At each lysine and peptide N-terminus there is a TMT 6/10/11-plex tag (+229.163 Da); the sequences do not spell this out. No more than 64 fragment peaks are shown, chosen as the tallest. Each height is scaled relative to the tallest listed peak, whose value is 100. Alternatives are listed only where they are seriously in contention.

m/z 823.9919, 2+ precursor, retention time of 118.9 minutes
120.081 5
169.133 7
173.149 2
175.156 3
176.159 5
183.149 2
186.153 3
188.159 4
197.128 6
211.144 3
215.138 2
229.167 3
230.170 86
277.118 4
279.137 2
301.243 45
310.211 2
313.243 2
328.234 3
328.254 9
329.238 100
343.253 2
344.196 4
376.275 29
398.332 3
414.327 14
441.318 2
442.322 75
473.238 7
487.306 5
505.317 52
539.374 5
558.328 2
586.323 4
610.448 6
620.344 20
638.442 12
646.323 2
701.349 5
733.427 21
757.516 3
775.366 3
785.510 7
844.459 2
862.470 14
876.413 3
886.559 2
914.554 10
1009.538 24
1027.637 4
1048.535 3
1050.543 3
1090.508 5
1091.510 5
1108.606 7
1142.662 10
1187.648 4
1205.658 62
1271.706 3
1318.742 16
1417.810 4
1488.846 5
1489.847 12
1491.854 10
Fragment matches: 376.275 = y1 +K, 505.317 = y2 +E, 620.344 = y3 +D, 733.427 = y4 +L, 862.470 = y5 +E, 1009.538 = y6 +F, 1108.606 = y7 +V, 1205.658 = y8 +P, 1318.742 = y9 +L, 329.238 = b1 +V, 442.322 = b2 +L, 539.374 = b3 +P, 638.442 = b4 +V, 785.510 = b5 +F, 914.554 = b6 +E, 1027.637 = b7 +L, 1142.662 = b8 +D, 1271.706 = b9 +E, 487.306 = y2-H2O, 844.459 = y5-H2O, 1187.648 = y8-H2O, 301.243 = a1, 414.327 = a2, 610.448 = a4, 757.516 = a5, 886.559 = a6, 169.133 = int PV-CO, 183.149 = int LP-CO, 197.128 = int PV, 211.144 = int LP, 277.118 = int FE, 310.211 = int LPV, 344.196 = int PVF, 473.238 = int PVFE, 586.323 = int PVFEL, 701.349 = int PVFELD, 120.081 = imm. F, 230.170 = tag ion
Top candidate: VLPVFELDEK
Confidence in the match: almost certain, 99%
Runners-up: nothing close
Formula: C72[13C]8H129N13[15N]2O21 | Error: -0.2 ppm | Explained intensity: 87% | Bonds covered: 9 of 9 | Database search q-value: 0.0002 | Observed mass: 1645.969 Da

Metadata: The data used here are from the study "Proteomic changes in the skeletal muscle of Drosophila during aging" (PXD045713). Sample: Drosophila melanogaster. Experimental condition: run type: fraction series; strain: w1118; material: thorax (skeletal muscle), male; mixed conditions: age 1 week and 8 weeks; fraction: 1. Digestion was done with trypsin. The measurements used Orbitrap Fusion as the mass spectrometer and HCD for fragmentation.